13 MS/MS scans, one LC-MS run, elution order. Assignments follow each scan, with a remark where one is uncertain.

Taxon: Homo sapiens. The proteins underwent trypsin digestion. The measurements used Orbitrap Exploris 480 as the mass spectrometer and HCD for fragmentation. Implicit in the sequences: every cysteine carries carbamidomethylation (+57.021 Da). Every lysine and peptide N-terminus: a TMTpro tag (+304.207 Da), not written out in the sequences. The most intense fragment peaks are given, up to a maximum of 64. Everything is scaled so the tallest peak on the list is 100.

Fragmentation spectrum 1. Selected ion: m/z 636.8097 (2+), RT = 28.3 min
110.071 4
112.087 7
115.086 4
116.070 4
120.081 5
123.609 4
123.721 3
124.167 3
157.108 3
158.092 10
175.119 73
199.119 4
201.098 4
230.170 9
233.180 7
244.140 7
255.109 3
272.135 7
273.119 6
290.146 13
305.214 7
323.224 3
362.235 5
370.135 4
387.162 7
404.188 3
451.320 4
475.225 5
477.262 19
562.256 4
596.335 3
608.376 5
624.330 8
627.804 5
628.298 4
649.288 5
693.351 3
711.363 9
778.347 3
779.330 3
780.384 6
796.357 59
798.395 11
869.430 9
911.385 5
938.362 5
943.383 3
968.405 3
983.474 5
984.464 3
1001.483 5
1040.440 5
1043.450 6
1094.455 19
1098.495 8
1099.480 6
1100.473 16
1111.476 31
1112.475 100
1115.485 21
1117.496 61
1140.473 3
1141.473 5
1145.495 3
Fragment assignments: 112.087: immonium R-NH3 | 120.081: immonium F | 157.108: y(1)-H2O | 158.092: y(1)-NH3 | 175.119: y(1) | 272.135: y(2)-H2O | 273.119: y(2)-NH3 | 290.146: y(2) | 305.214: tag ion | 362.235: b(1) | 387.162: y(3)-NH3 | 404.188: y(3) | 475.225: y(4) | 477.262: b(2) | 562.256: y(5) | 596.335: a(3) | 624.330: b(3) | 627.804: prec-H2O++ | 628.298: prec-NH3++ | 649.288: y(6) | 693.351: b(4)-H2O | 711.363: b(4) | 778.347: y(7)-H2O | 779.330: y(7)-NH3 | 780.384: b(5)-H2O | 796.357: y(7) | 798.395: b(5) | 869.430: b(6) | 911.385: y(8) | 983.474: b(7) | 1098.495: b(8)
Proposed peptide: GDFSSANN(deam)R (near certain, 99%)
Intensity explained: 47%
Bonds covered: 8 of 8
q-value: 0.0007
Observed mass: 1271.605 Da
Order taken from the database: none

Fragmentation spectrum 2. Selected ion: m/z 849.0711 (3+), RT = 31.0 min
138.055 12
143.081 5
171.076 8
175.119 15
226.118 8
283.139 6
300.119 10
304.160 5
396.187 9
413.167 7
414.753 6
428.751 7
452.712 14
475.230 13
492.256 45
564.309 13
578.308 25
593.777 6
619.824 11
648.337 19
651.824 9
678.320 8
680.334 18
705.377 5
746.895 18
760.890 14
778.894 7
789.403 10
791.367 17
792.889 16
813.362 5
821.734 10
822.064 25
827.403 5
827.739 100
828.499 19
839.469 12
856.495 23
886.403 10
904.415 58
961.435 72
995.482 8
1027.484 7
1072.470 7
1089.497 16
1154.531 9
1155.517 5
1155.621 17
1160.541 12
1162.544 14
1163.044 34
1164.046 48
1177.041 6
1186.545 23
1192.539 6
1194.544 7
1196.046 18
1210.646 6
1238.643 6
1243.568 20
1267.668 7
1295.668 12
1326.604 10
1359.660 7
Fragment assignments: 143.081: int. P(ox)G-CO | 171.076: int. P(ox)G | 175.119: y(1) | 226.118: int. PQ | 283.139: int. GPQ | 300.119: int. P(ox)GE | 396.187: y(7)++ | 413.167: int. P(ox)P(ox)GE | 428.751: b(6)++ | 452.712: y(8)++ | 475.230: y(4)-NH3 | 492.256: y(4) | 578.308: b(9)++ | 593.777: y(11)++ | 651.824: b(10)++ | 678.320: y(6) | 680.334: b(11)++ | 791.367: y(7) | 792.889: b(13)++ | 827.739: prec-CH4SO+++ | 828.499: a(6) | 839.469: b(6)-NH3 | 856.495: b(6) | 886.403: y(8)-H2O | 904.415: y(8) | 961.435: y(9) | 1027.484: b(18)++ | 1072.470: y(10)-NH3 | 1089.497: y(10) | 1177.041: b(21)-H2O++ | 1186.545: y(11) | 1238.643: b(10)-CH4SO | 1243.568: y(12) | 1295.668: b(11)-CH4SO | 1326.604: y(13)-CH4SO | 1359.660: b(11)
Proposed peptide: RGPP(ox)GAP(ox)GEM(ox)GPQGP(ox)P(ox)GEP(ox)GFR (likely, 70%)
Observed mass: 2544.191 Da

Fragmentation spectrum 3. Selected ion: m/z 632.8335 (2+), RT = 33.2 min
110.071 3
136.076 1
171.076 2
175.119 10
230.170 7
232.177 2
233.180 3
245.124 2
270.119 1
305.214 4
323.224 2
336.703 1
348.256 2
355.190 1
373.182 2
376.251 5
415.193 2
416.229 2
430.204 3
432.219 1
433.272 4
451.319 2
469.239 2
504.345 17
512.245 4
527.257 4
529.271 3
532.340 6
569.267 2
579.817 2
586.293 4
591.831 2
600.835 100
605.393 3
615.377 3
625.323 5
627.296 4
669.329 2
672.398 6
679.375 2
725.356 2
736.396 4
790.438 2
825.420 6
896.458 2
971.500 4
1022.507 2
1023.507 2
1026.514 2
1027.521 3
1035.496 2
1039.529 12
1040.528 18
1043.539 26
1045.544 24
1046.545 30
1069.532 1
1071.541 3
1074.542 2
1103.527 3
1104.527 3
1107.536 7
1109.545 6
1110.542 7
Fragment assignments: 175.119: y(1) | 245.124: y(2)-NH3 | 305.214: tag ion | 348.256: a(1) | 376.251: b(1) | 415.193: y(4)-NH3 | 432.219: y(4) | 433.272: b(2) | 504.345: a(3) | 512.245: y(5)-NH3 | 529.271: y(5) | 532.340: b(3) | 569.267: y(6)-NH3 | 586.293: y(6) | 600.835: prec-CH4SO++ | 615.377: b(4)-CH4SO | 669.329: y(7)-CH4SO | 672.398: b(5)-CH4SO | 679.375: b(4) | 736.396: b(5) | 825.420: y(9)-CH4SO
Proposed peptide: AGVM(ox)GPP(ox)GSR (likely, 75%)
Observed mass: 1263.652 Da

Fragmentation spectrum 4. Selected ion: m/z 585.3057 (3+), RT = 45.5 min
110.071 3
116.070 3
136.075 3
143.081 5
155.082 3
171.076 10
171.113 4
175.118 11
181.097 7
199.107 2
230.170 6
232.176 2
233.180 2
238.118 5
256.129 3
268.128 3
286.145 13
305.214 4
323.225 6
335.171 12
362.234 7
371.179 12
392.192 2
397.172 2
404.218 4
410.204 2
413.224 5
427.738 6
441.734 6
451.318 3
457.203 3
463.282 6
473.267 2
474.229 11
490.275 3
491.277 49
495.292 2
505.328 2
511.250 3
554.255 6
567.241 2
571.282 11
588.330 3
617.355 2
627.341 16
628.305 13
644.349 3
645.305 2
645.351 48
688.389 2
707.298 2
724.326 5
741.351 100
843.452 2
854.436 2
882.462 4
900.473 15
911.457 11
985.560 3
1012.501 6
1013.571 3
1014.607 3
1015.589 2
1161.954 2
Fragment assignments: 143.081: int. P(ox)G-CO | 155.082: int. PG | 171.076: int. P(ox)G | 171.113: int. GL | 175.118: y(1) | 181.097: y(3)++ | 199.107: int. PT | 238.118: int. GPT-H2O | 256.129: int. GPT | 268.128: int. P(ox)GP | 286.145: y(5)++ | 305.214: tag ion | 362.234: b(1) | 371.179: y(7)++ | 397.172: int. PP(ox)GE | 410.204: int. PGPTG | 457.203: y(4)-NH3 | 463.282: a(2) | 473.267: b(2)-H2O | 474.229: y(4) | 491.277: b(2) | 554.255: y(5)-NH3 | 567.241: int. P(ox)GPP(ox)GE | 571.282: y(5) | 588.330: b(3) | 617.355: a(4) | 627.341: b(4)-H2O | 628.305: y(6) | 645.351: b(4) | 724.326: y(7)-NH3 | 741.351: y(7) | 843.452: b(6) | 854.436: y(8) | 882.462: b(7)-H2O | 900.473: b(7) | 911.457: y(9) | 1012.501: y(10)
Proposed peptide: GEPGPTGLP(ox)GPP(ox)GER (likely, 75%)
Observed mass: 1752.895 Da

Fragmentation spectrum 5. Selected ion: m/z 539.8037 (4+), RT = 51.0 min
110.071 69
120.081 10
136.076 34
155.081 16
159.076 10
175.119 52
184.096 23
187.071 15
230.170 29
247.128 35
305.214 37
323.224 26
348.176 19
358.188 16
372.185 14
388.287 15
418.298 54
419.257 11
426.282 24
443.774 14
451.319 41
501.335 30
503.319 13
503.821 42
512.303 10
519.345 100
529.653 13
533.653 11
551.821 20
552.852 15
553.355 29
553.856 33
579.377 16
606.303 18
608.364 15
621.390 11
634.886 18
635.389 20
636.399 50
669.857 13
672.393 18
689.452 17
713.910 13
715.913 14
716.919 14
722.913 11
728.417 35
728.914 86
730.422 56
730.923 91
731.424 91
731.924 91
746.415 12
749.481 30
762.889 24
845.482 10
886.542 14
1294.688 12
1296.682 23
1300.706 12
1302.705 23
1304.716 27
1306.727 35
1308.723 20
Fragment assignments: 110.071: immonium H | 305.214: tag ion | 418.298: b(1) | 443.774: y(6)++ | 451.319: y(1) | 501.335: b(2)-H2O | 512.303: y(7)++ | 519.345: b(2) | 579.377: y(3) | 636.399: y(4) | 669.857: y(10)++ | 689.452: b(4) | 749.481: y(5) | 762.889: y(12)++ | 886.542: y(6)
Proposed peptide: LTIGEGQ(deam)Q(deam)HHLGGAK (near certain, 98%)
Intensity explained: 28%
Bonds covered: 11 of 14
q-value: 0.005
Observed mass: 2155.186 Da
Order taken from the database: G6-Q8, G13-A14

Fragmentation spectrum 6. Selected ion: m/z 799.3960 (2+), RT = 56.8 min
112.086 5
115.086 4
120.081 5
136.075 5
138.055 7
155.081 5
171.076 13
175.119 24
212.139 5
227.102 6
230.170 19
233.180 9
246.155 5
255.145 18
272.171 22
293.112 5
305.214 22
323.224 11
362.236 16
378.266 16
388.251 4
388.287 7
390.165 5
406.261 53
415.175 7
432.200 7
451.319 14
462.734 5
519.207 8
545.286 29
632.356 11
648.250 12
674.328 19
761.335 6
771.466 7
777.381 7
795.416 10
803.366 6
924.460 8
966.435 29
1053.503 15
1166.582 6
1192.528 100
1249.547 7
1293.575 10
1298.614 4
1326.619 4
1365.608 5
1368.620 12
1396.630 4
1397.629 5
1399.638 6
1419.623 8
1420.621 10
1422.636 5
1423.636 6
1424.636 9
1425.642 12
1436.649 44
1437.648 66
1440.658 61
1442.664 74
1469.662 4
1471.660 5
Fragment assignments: 112.086: immonium R-NH3 | 136.075: immonium Y | 175.119: y(1) | 227.102: int. PE | 255.145: y(2)-NH3 | 272.171: y(2) | 293.112: int. EY | 305.214: tag ion | 378.266: a(1) | 390.165: int. PEY | 406.261: b(1) | 415.175: y(3)-NH3 | 432.200: y(3) | 519.207: int. PEYE | 545.286: y(4) | 632.356: b(3) | 648.250: int. PEYEE | 674.328: y(5) | 761.335: int. PEYEEL | 795.416: b(4) | 803.366: y(6) | 924.460: b(5) | 966.435: y(7) | 1053.503: b(6) | 1166.582: b(7) | 1192.528: y(9) | 1326.619: b(8)
Proposed peptide: TPEYEELCPR (near certain, 99%)
Intensity explained: 48%
Bonds covered: 8 of 9
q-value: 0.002
Observed mass: 1596.777 Da
Order taken from the database: P2-E3

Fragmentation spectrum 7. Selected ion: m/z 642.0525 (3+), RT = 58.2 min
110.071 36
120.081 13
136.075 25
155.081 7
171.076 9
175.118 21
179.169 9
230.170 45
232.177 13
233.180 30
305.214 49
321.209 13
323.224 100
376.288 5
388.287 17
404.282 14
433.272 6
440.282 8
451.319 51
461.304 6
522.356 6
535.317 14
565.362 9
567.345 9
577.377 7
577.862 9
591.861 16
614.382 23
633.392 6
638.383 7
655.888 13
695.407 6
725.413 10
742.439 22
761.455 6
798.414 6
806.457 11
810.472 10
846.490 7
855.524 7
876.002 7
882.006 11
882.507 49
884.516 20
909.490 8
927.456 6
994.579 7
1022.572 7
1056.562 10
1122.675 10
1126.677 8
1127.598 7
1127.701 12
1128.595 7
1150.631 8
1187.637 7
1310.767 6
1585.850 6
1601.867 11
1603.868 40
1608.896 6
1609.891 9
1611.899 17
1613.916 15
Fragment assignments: 136.075: immonium Y | 305.214: tag ion | 451.319: y(1) | 535.317: b(3)++ | 591.861: b(4)++ | 614.382: y(2) | 655.888: b(5)++ | 725.413: y(3)-NH3 | 742.439: y(3) | 855.524: y(4) | 1056.562: y(5)-NH3 | 1187.637: y(6) | 1310.767: b(5)
Proposed peptide: KNW(diox)IQYK (very likely, 90%)
Intensity explained: 26%
Bonds covered: 5 of 6
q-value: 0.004
Observed mass: 1923.136 Da
Order taken from the database: N2-W3

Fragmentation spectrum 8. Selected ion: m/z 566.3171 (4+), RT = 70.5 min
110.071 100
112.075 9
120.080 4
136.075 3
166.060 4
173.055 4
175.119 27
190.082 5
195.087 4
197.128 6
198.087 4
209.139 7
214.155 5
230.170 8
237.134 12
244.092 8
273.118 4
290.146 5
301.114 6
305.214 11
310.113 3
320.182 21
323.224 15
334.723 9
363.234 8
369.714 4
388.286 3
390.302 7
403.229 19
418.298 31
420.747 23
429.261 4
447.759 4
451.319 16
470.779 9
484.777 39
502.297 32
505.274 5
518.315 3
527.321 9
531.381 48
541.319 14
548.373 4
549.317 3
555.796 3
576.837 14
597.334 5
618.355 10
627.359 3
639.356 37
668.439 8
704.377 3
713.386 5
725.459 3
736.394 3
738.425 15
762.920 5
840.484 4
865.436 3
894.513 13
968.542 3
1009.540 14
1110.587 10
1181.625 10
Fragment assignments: 110.071: immonium H | 173.055: int. GN(deam) | 175.119: y(1) | 195.087: int. HG | 209.139: int. VH-CO | 237.134: int. VH | 244.092: int. N(deam)Q | 273.118: y(2)-NH3 | 290.146: y(2) | 301.114: int. GN(deam)Q | 305.214: tag ion | 310.113: int. HGN(deam) | 320.182: y(5)++ | 334.723: b(3)++ | 363.234: b(4)++ | 369.714: y(6)++ | 390.302: a(1) | 403.229: y(3) | 418.298: b(1) | 420.747: b(5)++ | 447.759: y(8)++ | 484.777: b(6)++ | 502.297: y(4) | 505.274: y(9)++ | 531.381: b(2) | 541.319: b(7)++ | 555.796: y(10)++ | 576.837: b(8)++ | 618.355: b(9)-H2O++ | 627.359: b(9)++ | 639.356: y(5) | 668.439: b(3) | 704.377: b(11)-H2O++ | 713.386: b(11)++ | 725.459: b(4) | 738.425: y(6) | 762.920: b(12)++ | 840.484: b(5) | 894.513: y(8) | 968.542: b(6) | 1009.540: y(9) | 1110.587: y(10) | 1181.625: y(11)
Proposed peptide: IIHGN(deam)QIATN(deam)GVVHVIDR (near certain, 98%)
Intensity explained: 83%
Bonds covered: 17 of 17
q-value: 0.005
Observed mass: 2261.239 Da
Order taken from the database: none

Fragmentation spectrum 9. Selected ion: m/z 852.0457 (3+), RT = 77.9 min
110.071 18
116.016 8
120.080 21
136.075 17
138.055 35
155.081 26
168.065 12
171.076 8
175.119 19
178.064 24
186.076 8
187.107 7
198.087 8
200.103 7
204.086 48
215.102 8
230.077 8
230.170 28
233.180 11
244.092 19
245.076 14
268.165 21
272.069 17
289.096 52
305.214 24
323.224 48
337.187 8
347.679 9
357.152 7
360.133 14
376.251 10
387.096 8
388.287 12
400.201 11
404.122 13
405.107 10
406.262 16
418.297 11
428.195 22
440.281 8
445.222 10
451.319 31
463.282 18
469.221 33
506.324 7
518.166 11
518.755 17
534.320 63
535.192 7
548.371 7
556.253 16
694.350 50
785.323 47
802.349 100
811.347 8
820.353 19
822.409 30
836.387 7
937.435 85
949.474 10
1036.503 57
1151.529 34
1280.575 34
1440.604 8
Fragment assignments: 155.081: int. PG | 187.107: int. DV-CO | 200.103: int. QA | 215.102: int. DV | 230.077: y(3)-NH3 | 244.092: int. QD | 245.076: int. DE | 268.165: int. IPG | 289.096: int. CQ | 305.214: tag ion | 357.152: y(4)-H2O | 360.133: int. ACQ | 387.096: int. DEC-H2O | 404.122: int. CQD | 405.107: int. DEC | 406.262: b(1) | 428.195: int. PGLC | 463.282: b(2) | 506.324: a(3) | 518.166: y(5)-NH3 | 534.320: b(3) | 535.192: y(5) | 556.253: int. PGLCQ | 694.350: b(4) | 785.323: y(8)-NH3 | 802.349: y(8) | 822.409: b(5) | 937.435: b(6) | 1036.503: b(7) | 1151.529: b(8) | 1280.575: b(9) | 1440.604: b(10)
Proposed peptide: TGACQDVDECQAIPGLCQGGN (very likely, 95%)
Intensity explained: 61%
Bonds covered: 12 of 20
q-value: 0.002
Observed mass: 2553.115 Da
Order taken from the database: Q11-I13, P14-L16, C17-N21

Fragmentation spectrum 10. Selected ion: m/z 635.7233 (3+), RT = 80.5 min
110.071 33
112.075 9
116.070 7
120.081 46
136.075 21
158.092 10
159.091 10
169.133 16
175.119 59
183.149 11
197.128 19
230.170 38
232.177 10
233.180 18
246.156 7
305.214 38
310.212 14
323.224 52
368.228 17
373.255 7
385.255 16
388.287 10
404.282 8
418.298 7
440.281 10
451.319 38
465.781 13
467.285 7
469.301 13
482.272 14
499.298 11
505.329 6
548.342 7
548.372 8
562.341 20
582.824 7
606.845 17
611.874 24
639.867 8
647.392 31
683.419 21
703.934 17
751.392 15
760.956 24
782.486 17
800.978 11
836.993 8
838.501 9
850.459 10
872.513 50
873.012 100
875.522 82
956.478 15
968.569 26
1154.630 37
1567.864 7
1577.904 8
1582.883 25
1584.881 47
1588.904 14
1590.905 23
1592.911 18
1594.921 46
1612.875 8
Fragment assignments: 158.092: y(1)-NH3 | 159.091: immonium W | 175.119: y(1) | 305.214: tag ion | 368.228: y(3)-NH3 | 385.255: y(3) | 469.301: b(3)++ | 482.272: y(4)-NH3 | 499.298: y(4) | 562.341: b(4)++ | 611.874: b(5)++ | 647.392: b(6)++ | 683.419: y(6) | 703.934: b(7)++ | 760.956: b(8)++ | 782.486: y(7) | 968.569: y(8)
Proposed peptide: KGE(me)WVALNPLR (very likely, 90%)
Intensity explained: 27%
Bonds covered: 7 of 10
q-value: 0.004
Observed mass: 1904.148 Da
Order taken from the database: K1-E3, P9-L10

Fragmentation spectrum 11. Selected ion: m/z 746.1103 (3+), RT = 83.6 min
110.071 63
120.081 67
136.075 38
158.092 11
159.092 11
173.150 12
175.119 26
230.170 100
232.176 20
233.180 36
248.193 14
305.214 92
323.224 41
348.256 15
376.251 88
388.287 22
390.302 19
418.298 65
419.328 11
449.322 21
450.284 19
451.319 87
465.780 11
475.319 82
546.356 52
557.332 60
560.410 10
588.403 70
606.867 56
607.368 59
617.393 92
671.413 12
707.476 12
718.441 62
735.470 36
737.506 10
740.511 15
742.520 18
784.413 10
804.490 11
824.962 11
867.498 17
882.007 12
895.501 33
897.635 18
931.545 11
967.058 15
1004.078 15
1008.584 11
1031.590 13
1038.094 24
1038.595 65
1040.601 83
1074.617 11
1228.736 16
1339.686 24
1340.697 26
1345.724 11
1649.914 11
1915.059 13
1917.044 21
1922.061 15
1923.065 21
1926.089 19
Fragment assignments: nothing assigned
Proposed peptide: unknown
Observed mass: 2235.309 Da

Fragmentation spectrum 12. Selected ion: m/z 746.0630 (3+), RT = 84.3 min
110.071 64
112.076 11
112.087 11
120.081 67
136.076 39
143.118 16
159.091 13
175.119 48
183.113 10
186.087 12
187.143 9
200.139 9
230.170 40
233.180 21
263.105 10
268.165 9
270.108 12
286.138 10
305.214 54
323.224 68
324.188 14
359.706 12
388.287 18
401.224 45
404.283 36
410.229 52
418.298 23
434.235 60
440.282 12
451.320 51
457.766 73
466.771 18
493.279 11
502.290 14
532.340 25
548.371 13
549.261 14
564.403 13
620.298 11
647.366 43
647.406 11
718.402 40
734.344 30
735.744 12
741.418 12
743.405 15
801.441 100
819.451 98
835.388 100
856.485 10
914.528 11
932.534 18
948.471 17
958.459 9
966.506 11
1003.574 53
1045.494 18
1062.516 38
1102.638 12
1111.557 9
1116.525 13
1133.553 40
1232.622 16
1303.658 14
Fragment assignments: 112.087: immonium R-NH3 | 175.119: y(1) | 186.087: int. AN | 305.214: tag ion | 404.283: b(1) | 434.235: y(4) | 532.340: b(2) | 549.261: y(5) | 620.298: y(6) | 647.366: b(3) | 718.402: b(4) | 734.344: y(7) | 801.441: b(5)-H2O | 819.451: b(5) | 835.388: y(8) | 914.528: b(6)-H2O | 932.534: b(6) | 948.471: y(9) | 1003.574: b(7) | 1045.494: y(10)-NH3 | 1062.516: y(10) | 1102.638: b(8) | 1116.525: y(11)-NH3 | 1133.553: y(11) | 1232.622: y(12) | 1303.658: y(13)
Proposed peptide: VQN(deam)ATLAVANITNADSATR at M+1 (very likely, 90%)
Intensity explained: 52%
Bonds covered: 16 of 18
Observed mass: 2235.167 Da (M+1 peak)
Order taken from the database: S16-T18

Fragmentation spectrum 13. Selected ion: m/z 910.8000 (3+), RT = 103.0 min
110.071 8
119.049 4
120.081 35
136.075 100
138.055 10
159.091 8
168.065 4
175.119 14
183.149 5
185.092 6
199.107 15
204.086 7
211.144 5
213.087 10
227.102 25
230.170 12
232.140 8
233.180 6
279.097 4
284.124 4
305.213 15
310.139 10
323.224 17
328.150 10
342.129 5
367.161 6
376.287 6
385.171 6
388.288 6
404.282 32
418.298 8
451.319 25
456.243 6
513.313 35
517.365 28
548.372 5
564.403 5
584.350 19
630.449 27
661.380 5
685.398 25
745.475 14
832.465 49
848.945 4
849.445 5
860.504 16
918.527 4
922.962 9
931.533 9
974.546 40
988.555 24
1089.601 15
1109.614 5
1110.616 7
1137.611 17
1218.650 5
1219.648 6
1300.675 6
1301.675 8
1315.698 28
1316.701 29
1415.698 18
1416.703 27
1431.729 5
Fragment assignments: 120.081: immonium F | 136.075: immonium Y | 175.119: y(1) | 183.149: int. PL-CO | 185.092: int. DP-CO | 199.107: int. PE-CO | 211.144: int. PL | 213.087: int. DP | 227.102: int. PE | 232.140: y(2) | 279.097: int. YD | 305.213: tag ion | 310.139: int. PET-H2O | 328.150: int. PET | 342.129: int. DPE | 376.287: a(1) | 385.171: int. PETG | 404.282: b(1) | 513.313: y(5) | 517.365: b(2) | 584.350: y(6) | 630.449: b(3) | 685.398: y(7) | 745.475: b(4) | 832.465: y(8) | 860.504: b(5) | 931.533: y(9) | 974.546: b(7) | 988.555: y(10) | 1089.601: y(11) | 1109.614: a(8) | 1110.616: a(8) M+1 | 1137.611: b(8) | 1218.650: y(12) | 1219.648: y(12) M+1 | 1300.675: b(9) | 1301.675: b(9) M+1 | 1315.698: y(13) | 1316.701: y(13) M+1 | 1415.698: b(10) | 1416.703: b(10) M+1
Proposed peptide: VLLN(deam)DGGYYDPETGVFTAPLAGR (near certain, 99%)
Intensity explained: 82%
Bonds covered: 19 of 22
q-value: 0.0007
Observed mass: 2729.378 Da
Order taken from the database: P19-A21